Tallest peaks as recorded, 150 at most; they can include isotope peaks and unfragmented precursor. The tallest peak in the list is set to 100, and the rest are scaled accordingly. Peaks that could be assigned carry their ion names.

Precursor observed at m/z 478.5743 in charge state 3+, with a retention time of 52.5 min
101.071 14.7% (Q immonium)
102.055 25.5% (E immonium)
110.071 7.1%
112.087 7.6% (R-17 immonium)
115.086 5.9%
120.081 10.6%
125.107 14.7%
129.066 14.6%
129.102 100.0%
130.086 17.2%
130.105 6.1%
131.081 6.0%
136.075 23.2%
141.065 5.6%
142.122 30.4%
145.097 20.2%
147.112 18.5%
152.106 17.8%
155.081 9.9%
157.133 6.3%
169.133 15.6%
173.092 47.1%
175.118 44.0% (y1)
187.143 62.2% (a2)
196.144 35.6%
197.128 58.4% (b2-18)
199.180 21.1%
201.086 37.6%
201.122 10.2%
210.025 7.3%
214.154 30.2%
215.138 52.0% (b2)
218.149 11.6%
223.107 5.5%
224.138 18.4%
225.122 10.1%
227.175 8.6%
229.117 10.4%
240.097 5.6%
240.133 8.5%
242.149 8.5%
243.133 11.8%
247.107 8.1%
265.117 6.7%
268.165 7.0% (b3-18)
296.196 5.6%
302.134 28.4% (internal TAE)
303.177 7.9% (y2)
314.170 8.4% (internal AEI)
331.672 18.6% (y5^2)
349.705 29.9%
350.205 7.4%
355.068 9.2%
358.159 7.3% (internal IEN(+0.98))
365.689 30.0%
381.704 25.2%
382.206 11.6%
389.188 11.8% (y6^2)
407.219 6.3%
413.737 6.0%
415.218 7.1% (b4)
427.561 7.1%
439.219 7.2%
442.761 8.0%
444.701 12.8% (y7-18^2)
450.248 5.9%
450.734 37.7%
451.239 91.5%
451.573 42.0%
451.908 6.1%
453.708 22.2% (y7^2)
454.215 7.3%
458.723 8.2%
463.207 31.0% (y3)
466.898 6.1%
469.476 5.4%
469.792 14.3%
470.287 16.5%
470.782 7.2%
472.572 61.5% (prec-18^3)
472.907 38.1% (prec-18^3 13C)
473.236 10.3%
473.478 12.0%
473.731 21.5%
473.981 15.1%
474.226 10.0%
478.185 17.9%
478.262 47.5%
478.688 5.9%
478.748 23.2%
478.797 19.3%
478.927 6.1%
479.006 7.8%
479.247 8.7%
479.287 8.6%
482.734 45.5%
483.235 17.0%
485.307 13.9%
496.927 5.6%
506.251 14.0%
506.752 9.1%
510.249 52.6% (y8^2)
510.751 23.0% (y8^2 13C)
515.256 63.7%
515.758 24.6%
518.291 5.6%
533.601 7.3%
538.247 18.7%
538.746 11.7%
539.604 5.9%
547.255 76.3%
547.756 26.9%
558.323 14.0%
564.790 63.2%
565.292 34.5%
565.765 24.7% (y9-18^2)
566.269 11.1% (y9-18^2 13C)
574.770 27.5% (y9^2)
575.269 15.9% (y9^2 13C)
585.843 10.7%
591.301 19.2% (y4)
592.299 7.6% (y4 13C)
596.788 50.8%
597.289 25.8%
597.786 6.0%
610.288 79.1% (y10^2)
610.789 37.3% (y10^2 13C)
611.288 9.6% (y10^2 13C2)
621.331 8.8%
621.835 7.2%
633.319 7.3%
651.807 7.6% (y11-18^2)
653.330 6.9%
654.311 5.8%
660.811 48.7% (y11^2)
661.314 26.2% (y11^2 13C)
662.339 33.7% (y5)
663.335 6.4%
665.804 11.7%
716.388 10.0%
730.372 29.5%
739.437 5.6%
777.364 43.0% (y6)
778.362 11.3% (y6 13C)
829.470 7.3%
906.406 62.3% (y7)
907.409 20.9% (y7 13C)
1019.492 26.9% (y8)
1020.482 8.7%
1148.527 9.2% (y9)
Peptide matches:
1. LTAEIEN(+0.98)AKC(+57.02)QR (confidence 0.99)
PTMs: deamidation on N7 and carbamidomethylation on C10
Chemical formula: C58H100N18O22S
Precursor error: +2.1 ppm
Intensity explained: 37%
Cleavages seen: 11 of 11
Precursor neutral mass: 1432.701 Da
Order taken from the database: none

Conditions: Species listed for the study: Homo sapiens and Mus musculus. The sample was digested using trypsin. MS used: Q Exactive.